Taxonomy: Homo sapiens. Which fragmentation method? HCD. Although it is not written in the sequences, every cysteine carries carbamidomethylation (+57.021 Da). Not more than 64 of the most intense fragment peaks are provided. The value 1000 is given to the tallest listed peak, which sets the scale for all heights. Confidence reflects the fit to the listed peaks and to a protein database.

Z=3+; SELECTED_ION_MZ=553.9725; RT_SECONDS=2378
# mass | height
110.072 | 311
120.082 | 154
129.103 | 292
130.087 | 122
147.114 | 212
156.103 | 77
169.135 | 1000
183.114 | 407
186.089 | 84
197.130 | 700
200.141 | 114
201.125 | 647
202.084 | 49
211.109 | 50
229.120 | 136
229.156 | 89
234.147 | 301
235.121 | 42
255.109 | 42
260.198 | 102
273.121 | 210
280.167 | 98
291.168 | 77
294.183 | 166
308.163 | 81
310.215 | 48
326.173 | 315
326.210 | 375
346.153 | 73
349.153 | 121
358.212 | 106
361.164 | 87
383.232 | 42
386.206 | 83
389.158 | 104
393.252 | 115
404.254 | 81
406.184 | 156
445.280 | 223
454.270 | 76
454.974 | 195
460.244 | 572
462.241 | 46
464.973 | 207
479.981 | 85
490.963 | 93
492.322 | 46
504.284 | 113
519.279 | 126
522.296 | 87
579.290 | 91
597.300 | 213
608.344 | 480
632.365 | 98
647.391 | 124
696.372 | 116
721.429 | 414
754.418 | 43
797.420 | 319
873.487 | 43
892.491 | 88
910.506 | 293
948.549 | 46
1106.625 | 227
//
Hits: {"EVPVEPVLTVHPESK": "99%"}
Mods: none
Molecular formula: C75H122N18O24
Intensity explained: 40%
Bond coverage: 10 of 14
Source protein: Pinin (PNN, Q9H307)
Protein positions: 539-553
Residues the ladder does not order: E1-V2, V4-E5, P6-V7, P12-E13
Explained peaks: immonium H at 110.07, y1-H2O at 129.10, y1-NH3 at 130.09, y1 at 147.11, a2 at 201.13, b2-H2O at 211.11, b2 at 229.12, y2 at 234.15, b3-H2O at 308.16, int. PVL at 310.22, b3 at 326.17, y4 at 460.24, int. PVEPV at 522.30, y5-H2O at 579.29, y5 at 597.30, int. PVLTVH at 647.39, y6 at 696.37, y7 at 797.42, y8-H2O at 892.49, y8 at 910.51, y10 at 1106.63